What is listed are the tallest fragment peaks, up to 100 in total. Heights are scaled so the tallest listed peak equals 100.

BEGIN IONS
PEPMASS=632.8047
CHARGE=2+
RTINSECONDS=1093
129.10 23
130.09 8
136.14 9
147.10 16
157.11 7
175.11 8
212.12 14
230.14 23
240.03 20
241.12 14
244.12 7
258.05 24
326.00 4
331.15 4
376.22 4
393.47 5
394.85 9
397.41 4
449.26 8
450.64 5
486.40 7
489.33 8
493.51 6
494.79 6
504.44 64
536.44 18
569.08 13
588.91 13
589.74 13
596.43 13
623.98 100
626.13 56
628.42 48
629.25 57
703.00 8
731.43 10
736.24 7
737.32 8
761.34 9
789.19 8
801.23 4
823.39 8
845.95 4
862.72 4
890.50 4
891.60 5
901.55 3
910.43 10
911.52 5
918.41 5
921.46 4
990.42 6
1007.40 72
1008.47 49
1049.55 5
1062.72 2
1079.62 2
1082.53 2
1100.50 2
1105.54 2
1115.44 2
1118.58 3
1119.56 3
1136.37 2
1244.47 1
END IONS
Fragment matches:
- 147.10: y1
- 449.26: y4
- 536.44: y5
- 736.24: y7
- 823.39: y8
- 910.43: y9
- 1007.40: y10
- 504.44: y10^2
- 569.08: y11^2
- 258.05: b2
- 129.10: y1-18
- 244.12: y2-17
- 331.15: y3-17
- 990.42: y10-17
- 240.03: b2-18
- 1100.50: b11-18
- 230.14: a2
- 623.98: parent-18^2
- 911.52: y9 isotope
- 1008.47: y10 isotope
Putative IDs:
* QEPSSSLSTSNK, 0.99
Molecular formula: C50H85N15O23
Calculated monoisotopic mass: 1263.5943 Da
Error: +0.5 ppm
Explained intensity: 53%
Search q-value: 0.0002
Stretches of unproven order: S6-L7, T9-N11

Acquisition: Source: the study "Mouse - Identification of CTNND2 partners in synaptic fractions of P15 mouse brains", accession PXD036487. Sample: Mus musculus. The protease here was trypsin. Acquisition details: instrument Orbitrap Fusion, fragmentation HCD. Expect fragment mass errors of up to 0.5 m/z.